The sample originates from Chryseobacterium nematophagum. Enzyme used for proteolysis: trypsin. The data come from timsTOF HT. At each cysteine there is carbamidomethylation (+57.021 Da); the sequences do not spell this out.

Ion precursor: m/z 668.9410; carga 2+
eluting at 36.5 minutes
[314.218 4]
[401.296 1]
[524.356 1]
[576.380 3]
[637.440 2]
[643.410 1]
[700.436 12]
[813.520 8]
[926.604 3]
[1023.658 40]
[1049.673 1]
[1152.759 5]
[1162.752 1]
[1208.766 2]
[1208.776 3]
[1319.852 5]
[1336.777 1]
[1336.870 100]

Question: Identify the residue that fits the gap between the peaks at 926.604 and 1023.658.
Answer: Between the peaks lies a gap of 97.054, matching proline (P), for which the residue mass is 97.053.

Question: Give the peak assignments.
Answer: y5 643.41; y6 +G 700.44; y7 +L 813.52; y8 +I 926.60; y9 +P 1023.66; y10 2+ +K 576.38; y11 +G 1208.78; b3 +KGK 314.22; b5 +PI 524.36; b6 +L 637.44; b10 1049.67; b11 +I 1162.75; precursor 1336.87

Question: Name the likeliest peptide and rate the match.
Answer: KGKPILGLEIIR (0.99)

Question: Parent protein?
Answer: DUF2147 domain-containing protein (D1631_06540, A0A3M7L9J9), residues 73 to 84.

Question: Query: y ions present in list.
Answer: y5, y6, y7, y8, y9, y10 and y11.